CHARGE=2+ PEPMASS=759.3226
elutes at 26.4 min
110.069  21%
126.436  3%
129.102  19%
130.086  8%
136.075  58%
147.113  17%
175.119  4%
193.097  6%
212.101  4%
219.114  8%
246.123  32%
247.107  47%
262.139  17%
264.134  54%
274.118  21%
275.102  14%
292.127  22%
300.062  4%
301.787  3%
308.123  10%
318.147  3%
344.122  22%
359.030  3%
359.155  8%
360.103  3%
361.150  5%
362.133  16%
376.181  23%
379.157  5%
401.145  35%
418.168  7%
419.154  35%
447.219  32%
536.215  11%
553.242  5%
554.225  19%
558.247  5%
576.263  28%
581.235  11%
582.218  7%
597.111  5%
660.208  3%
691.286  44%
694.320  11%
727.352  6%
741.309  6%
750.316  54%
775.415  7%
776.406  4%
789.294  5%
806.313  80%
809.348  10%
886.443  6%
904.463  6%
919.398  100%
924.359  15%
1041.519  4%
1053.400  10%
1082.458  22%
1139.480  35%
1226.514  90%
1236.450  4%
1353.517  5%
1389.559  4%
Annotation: 129.102 y1-H2O; 130.086 y1-NH3; 136.075 imm. Y; 147.113 y1; 262.139 y2; 264.134 a2; 274.118 b2-H2O; 275.102 b2-NH3; 292.127 b2; 308.123 int. YSG; 359.155 y3-NH3; 360.103 int. DDE; 361.150 b3-H2O; 362.133 b3-NH3; 376.181 y3; 379.157 b3; 418.168 b4-H2O; 419.154 b4-NH3; 447.219 y4; 558.247 y5-H2O; 576.263 y5; 581.235 b5-H2O; 582.218 b5-NH3; 691.286 y6; 694.320 b6-H2O; 750.316 precursor-H2O 2+; 789.294 y7-NH3; 806.313 y7; 809.348 b7-H2O; 919.398 y8; 1082.458 y9; 1139.480 y10; 1226.514 y11; 1353.517 b12-H2O
Best candidate: QYSGYLDDEANDK (0.99)
Precursor mass error: -0.7 ppm; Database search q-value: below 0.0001; From protein: Carboxypeptidase (SMACR_01911, A0A8S8ZX07); Species: Sordaria macrospora; Residues the ladder does not order: Q1-Y2

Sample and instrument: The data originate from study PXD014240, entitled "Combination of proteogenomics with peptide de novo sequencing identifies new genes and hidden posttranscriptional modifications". Origin (species): Sordaria macrospora. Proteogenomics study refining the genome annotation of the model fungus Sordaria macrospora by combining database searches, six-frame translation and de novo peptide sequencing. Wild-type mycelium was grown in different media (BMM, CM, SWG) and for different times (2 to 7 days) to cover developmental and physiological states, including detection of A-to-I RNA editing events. Recorded for this sample: strain: R19027 (wild type); genotype: wild type; genome: PRJNA391581; material: mycelium; time: 7 days; medium: BMM liquid medium; method: trypsin digestion, pH 8. Protease for the digest: trypsin.